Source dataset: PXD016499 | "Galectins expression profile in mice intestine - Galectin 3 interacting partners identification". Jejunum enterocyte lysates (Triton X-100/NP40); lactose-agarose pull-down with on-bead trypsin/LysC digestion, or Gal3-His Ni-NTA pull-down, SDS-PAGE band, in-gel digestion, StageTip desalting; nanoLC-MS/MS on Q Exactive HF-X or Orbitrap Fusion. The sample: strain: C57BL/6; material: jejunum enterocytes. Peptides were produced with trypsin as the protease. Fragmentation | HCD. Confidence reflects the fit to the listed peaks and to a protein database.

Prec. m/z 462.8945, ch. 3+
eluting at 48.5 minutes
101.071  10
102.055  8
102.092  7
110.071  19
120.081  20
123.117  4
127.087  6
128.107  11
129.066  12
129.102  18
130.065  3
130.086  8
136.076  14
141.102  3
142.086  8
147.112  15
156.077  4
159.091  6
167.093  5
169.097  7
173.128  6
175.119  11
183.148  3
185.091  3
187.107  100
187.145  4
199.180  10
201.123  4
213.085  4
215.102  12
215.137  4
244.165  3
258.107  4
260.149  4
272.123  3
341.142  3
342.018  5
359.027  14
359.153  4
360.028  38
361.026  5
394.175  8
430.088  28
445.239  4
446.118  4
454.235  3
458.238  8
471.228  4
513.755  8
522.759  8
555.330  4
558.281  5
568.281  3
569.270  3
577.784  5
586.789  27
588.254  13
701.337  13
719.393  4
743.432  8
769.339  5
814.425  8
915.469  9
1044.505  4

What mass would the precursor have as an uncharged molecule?
Neutral mass: 1385.662 Da; formula: (m/z − 1.00728) × 3.

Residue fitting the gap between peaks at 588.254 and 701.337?
They sit 113.083 apart, and that matches leucine or isoleucine (L/I) (residue mass 113.084).

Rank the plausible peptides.
1) DVGAETLLH[Carbamidomethyl]SC[Carbamidomethyl]K [90%]

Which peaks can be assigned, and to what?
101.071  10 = GA-CO internal
102.055  8 = imm(E)
102.092  7 = ?
110.071  19 = imm(H)
120.081  20 = ?
123.117  4 = ?
127.087  6 = ?
128.107  11 = ?
129.066  12 = GA internal
129.102  18 = y1-H2O+
130.065  3 = ?
130.086  8 = y1-NH3+
136.076  14 = ?
141.102  3 = ?
142.086  8 = ?
147.112  15 = y1+
156.077  4 = ?
159.091  6 = ?
167.093  5 = ?
169.097  7 = ?
173.128  6 = ?
175.119  11 = ?
183.148  3 = ?
185.091  3 = ?
187.107  100 = a2+
187.145  4 = TL-CO internal
199.180  10 = ?
201.123  4 = ?
213.085  4 = ?
215.102  12 = b2+
215.137  4 = TL internal
244.165  3 = ?
258.107  4 = GAE internal
260.149  4 = ?
272.123  3 = b3+
341.142  3 = ?
342.018  5 = ?
359.027  14 = ?
359.153  4 = GAET internal
360.028  38 = ?
361.026  5 = ?
394.175  8 = y3+
430.088  28 = ?
445.239  4 = ?
446.118  4 = ?
454.235  3 = ?
458.238  8 = y7++
471.228  4 = ?
513.755  8 = y8-H2O++
522.759  8 = y8++
555.330  4 = ?
558.281  5 = y9++
568.281  3 = ?
569.270  3 = ?
577.784  5 = y10-H2O++
586.789  27 = y10++
588.254  13 = y4+
701.337  13 = y5+
719.393  4 = ?
743.432  8 = ?
769.339  5 = ?
814.425  8 = y6+
915.469  9 = y7+
1044.505  4 = y8+

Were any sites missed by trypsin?
Missed sites: 0.

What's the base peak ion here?
For m/z 187.107, the assignment is a2+: the first 2 residues (DV), charge 1+, minus CO.

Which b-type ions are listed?
b2 and b3.